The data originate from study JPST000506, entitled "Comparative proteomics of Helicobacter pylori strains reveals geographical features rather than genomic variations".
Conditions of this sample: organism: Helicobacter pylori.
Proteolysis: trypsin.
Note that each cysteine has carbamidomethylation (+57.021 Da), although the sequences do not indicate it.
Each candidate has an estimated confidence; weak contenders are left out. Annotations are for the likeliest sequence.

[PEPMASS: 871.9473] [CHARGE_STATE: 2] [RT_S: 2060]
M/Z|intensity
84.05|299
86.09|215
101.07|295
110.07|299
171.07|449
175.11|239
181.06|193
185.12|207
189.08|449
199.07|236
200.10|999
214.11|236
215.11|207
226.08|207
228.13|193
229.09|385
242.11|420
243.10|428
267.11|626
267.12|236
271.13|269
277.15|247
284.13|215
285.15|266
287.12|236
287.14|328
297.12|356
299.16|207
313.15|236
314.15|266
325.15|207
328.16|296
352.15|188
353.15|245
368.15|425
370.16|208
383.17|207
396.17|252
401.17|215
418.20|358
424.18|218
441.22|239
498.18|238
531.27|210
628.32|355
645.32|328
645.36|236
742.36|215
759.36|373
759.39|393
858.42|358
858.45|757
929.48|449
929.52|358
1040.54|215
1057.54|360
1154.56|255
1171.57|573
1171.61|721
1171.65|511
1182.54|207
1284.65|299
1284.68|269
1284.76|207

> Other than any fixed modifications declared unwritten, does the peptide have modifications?
No reportable modification.

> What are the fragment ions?
y3 = 418.20, y5 = 645.32, y6 = 759.39, y7 = 858.45, y8 = 929.48, y9 = 1057.54, y10 = 1171.57, y11 = 1284.68, b2 = 189.08, y2-NH3 = 287.14, y5-NH3 = 628.32, y6-NH3 = 742.36, y10-NH3 = 1154.56, b2-H2O = 171.07, b3-H2O = 242.11, internal AVN = 285.15, internal VNN = 328.16, immonium E-H2O = 84.05, immonium L/I = 86.09, immonium Q = 101.07

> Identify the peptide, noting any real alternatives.
TSAQAINQAVNNLNER
Conf.: 0.99

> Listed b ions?
b2.

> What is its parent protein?
HopQ (hopQ, Q3KRW3, Helicobacter pylori), residues 71 to 86 (shared; other genes: 26).

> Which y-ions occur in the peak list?
y3, y5, y6, y7, y8, y9, y10 and y11.

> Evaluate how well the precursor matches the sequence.
Using the theoretical m/z of 871.9426, one obtains an error of +5.3 ppm.